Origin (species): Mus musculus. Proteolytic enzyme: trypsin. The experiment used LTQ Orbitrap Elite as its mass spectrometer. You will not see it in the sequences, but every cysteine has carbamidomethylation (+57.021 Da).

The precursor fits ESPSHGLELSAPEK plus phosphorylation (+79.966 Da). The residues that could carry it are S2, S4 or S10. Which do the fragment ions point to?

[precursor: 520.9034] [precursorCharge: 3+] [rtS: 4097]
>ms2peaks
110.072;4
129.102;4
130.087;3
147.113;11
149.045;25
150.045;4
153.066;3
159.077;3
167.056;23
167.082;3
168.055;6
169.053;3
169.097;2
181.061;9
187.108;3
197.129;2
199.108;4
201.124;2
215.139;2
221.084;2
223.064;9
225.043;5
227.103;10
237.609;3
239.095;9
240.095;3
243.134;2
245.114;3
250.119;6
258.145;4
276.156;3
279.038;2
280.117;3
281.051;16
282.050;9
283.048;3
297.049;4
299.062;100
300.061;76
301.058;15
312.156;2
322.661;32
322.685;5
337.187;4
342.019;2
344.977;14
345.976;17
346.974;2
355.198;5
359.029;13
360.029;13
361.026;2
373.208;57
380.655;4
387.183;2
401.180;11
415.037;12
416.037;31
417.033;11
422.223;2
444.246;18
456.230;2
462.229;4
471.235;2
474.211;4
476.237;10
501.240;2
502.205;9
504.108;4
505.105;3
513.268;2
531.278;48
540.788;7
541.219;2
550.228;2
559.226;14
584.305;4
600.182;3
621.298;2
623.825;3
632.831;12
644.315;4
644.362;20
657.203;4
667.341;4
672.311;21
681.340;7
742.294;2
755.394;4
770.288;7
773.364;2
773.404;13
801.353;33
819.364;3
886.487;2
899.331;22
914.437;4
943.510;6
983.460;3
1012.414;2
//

Putting the modification on S2 matches b2 at 297.049, y11^2 at 584.305 and y12^2 at 632.831; putting it on S4 does not. With the modification on S2 there is a fit to y5 at 531.278, y6 at 644.362 and y7 at 773.404; with it on S10 there is not. The site of modification is S2; the peptide is ES[+79.9663]PSHGLELSAPEK.

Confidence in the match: almost certain
Fragment ions: 147.113 = y1, 276.156 = y2, 373.208 = y3, 187.108 = y3^2, 444.246 = y4, 531.278 = y5, 644.362 = y6, 322.685 = y6^2, 773.404 = y7, 886.487 = y8, 943.510 = y9, 540.788 = y10^2, 584.305 = y11^2, 632.831 = y12^2, 422.223 = y12^3, 297.049 = b2, 559.226 = b10^2, 129.102 = y1-H2O, 130.087 = y1-NH3, 258.145 = y2-H2O, 355.198 = y3-H2O, 513.268 = y5-H2O, 755.394 = y7-H2O, 623.825 = y12-H2O^2, 667.341 = y13-H3PO4^2, 279.038 = b2-H2O, 600.182 = b5-H2O, 657.203 = b6-H2O, 770.288 = b7-H2O, 819.364 = b8-H3PO4, 899.331 = b8-H2O, 1012.414 = b9-H2O, 550.228 = b10-H2O^2, 621.298 = int. PSHGLE, 110.072 = immonium H